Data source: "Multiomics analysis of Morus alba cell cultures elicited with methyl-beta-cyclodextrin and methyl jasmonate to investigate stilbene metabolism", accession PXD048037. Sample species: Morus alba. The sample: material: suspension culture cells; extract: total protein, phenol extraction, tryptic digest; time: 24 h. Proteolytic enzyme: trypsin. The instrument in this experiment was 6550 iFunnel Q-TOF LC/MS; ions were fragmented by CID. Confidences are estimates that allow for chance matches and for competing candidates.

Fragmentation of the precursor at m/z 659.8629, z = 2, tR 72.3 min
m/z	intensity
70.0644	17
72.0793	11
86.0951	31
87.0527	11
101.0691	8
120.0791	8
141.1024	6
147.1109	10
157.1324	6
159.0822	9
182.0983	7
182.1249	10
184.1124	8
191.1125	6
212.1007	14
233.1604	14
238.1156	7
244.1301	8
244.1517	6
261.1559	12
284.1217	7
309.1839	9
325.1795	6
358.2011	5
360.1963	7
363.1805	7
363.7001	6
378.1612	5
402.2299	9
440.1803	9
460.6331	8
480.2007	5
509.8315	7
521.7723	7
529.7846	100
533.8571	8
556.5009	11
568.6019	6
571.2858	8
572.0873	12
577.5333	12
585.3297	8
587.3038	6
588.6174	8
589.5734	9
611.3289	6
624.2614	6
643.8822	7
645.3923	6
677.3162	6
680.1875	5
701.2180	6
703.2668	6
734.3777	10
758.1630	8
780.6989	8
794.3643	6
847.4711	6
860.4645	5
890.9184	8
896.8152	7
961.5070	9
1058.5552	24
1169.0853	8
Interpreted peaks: 147.1109 is y1 +K; 402.2299 is y4 +PSA; 587.3038 is y6 +GQ; 734.3777 is y7 +F; 847.4711 is y8 +L; 961.5070 is y9 +N; 1058.5552 is y10 +P; 529.7846 is y10++; 261.1559 is b2 +LF; 585.3297 is b5 +PNL; 233.1604 is a2; 212.1007 is int(PN); 70.0644 is Imm-P; 86.0951 is Imm-L/I; 101.0691 is Imm-Q; 120.0791 is Imm-F
Sequences that fit:
- LFPNLFGQPSAK, firm
Molecular formula: C63H95N15O16 | Monoisotopic mass: 1317.7081 Da | Precursor mass error: +2.4 ppm | Protein match: Pyrophosphate--fructose 6-phosphate 1-phosphotransferase subunit beta (PFP-BETA, W9RHD5) | Protein positions: 70-81 | Observed mass: 1317.711 Da | Residues the ladder does not order: L1-F2, G7-Q8, P9-A11